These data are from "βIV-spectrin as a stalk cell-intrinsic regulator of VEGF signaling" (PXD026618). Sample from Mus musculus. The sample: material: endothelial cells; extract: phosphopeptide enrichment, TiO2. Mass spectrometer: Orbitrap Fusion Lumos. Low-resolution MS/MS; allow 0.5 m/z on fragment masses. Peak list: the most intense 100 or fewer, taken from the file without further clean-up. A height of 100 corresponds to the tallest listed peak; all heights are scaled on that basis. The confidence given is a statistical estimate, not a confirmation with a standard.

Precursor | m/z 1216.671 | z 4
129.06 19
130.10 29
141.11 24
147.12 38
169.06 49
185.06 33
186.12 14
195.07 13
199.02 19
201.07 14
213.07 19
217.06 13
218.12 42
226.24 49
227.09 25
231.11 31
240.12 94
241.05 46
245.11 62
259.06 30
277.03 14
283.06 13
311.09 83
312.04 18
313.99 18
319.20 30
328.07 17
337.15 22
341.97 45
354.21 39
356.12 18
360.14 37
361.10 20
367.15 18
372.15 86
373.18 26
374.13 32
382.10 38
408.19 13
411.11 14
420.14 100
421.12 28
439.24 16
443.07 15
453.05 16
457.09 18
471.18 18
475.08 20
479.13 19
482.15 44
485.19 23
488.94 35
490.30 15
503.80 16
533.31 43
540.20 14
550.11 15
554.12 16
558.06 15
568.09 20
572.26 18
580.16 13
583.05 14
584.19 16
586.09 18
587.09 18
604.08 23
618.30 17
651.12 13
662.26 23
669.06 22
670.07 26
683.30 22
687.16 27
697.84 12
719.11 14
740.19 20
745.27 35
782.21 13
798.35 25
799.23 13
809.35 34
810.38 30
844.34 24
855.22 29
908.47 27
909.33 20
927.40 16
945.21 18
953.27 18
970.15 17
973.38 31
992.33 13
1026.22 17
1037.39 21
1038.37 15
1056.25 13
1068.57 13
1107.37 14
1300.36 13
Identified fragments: no assignments
Candidate sequences: unknown
Measured neutral mass: 4862.655 Da